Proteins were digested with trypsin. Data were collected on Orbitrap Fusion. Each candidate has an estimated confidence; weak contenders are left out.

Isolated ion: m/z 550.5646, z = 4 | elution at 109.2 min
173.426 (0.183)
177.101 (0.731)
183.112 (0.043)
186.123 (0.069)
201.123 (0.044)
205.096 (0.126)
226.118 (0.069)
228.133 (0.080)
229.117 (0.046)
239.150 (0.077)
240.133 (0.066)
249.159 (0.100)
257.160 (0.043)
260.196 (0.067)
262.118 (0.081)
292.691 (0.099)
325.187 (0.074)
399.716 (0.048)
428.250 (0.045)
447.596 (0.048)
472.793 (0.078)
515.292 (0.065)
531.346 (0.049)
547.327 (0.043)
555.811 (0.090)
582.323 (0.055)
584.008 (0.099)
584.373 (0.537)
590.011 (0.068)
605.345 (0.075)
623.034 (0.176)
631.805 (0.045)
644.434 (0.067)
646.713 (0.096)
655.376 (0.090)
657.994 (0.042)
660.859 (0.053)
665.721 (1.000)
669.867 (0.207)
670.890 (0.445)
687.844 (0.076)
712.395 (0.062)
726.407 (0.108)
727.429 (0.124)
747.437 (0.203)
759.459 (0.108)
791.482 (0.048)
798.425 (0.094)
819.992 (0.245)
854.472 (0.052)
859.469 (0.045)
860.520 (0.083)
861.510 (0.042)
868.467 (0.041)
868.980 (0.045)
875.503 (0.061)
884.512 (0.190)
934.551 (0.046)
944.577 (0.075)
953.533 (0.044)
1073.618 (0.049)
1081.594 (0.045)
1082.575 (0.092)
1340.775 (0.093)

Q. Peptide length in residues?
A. A total of 22 residues.

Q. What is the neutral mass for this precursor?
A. Take the m/z, subtract 1.00728, multiply what remains by 4, and you get 2198.229 Da.

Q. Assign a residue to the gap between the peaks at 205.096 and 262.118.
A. The spacing comes out at 57.022. That corresponds to glycine (G), residue mass 57.021.

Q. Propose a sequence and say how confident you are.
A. GFGAVEGKLPGLEGKDIGTILK
Confidence in the match: 0.99

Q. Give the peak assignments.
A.
ion	m/z
y20+++	665.721
a2	177.101
y13++	670.890
y16++	819.992
y17++	884.512
y18+++	623.034
b2	205.096
y14++	727.429
y7	759.459
y19+++	646.713
y13	1340.775
b3	262.118
internal GAV	228.133
y9++	472.793
y9	944.577
internal GK	186.123
y17+++	590.011
y6	644.434
y2	260.196
y17-H2O++	875.503
internal PGLEGK	582.323
y5	531.346
y10	1073.618
y13+++	447.596
y15++	791.482
internal VE	229.117
internal EGKL	428.250
b9	859.469
internal VE-CO	201.123

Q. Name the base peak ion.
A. m/z 665.721 is y20+++: the last 20 residues (GAVEGKLPGLEGKDIGTILK), charge 3+.

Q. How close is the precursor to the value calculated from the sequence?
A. The mass error is -0.8 ppm, as the calculated m/z is 550.5650.